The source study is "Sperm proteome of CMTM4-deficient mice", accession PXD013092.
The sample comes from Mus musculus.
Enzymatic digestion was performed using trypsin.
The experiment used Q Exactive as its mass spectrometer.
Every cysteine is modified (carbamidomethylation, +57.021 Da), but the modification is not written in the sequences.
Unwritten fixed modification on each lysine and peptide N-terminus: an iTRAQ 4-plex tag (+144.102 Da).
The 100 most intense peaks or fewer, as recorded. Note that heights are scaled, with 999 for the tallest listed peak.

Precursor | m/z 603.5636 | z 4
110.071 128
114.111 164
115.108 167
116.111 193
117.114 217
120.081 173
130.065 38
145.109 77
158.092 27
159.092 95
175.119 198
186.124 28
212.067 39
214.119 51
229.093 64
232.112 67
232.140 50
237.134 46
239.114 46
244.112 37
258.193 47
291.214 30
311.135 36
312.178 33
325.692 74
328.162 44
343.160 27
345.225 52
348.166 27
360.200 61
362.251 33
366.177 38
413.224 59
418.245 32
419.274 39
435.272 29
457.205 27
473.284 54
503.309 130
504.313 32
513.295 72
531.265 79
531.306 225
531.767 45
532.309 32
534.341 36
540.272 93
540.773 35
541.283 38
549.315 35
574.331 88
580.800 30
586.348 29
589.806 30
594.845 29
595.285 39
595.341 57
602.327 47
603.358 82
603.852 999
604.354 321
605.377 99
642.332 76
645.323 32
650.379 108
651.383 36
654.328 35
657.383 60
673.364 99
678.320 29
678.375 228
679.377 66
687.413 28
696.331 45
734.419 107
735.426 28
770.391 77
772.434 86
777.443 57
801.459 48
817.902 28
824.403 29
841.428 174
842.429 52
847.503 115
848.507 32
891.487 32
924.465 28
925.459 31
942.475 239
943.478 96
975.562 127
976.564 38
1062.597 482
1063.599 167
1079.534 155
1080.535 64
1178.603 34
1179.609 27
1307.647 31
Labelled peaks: 110.07 (imm(H)); 114.11 (reporter); 115.11 (reporter); 116.11 (reporter); 117.11 (reporter); 120.08 (imm(F)); 145.11 (cleaved tag); 158.09 (y1-NH3); 159.09 (imm(W)); 175.12 (y1); 186.12 (internal VN-CO); 214.12 (internal VN); 229.09 (internal NN); 237.13 (internal VH); 239.11 (internal HT); 258.19 (b1); 312.18 (y2); 328.16 (internal VNN); 343.16 (internal NVE); 345.23 (b2); 348.17 (internal EVH-H2O); 366.18 (internal EVH); 413.22 (y3); 457.21 (internal NNVE); 503.31 (a3); 504.31 (a3 13C); 513.30 (b3-H2O); 531.27 (y9-H2O++); 531.31 (b3); 531.77 (y9-H2O++ 13C); 532.31 (b3 13C); 540.27 (y9++); 540.77 (y9++ 13C); 541.28 (y4); 580.80 (y10-H2O++); 589.81 (y10++); 642.33 (y5); 645.32 (y11-H2O++); 650.38 (a4); 651.38 (a4 13C); 654.33 (y11++); 678.38 (b4); 679.38 (b4 13C); 770.39 (y6); 777.44 (b5); 817.90 (y14++); 824.40 (y7-NH3); 841.43 (y7); 842.43 (y7 13C); 891.49 (b6); 924.47 (y8-H2O); 942.48 (y8); 943.48 (y8 13C); 1079.53 (y9); 1080.54 (y9 13C); 1178.60 (y10); 1179.61 (y10 13C); 1307.65 (y11)
Match: ISWFVNNVEVHTAQTQTHR (very high)
Precursor error: -0.4 ppm | Intensity explained: 53% | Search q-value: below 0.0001 | Observed mass: 2410.225 Da | Order not shown by the fragments: N7-V8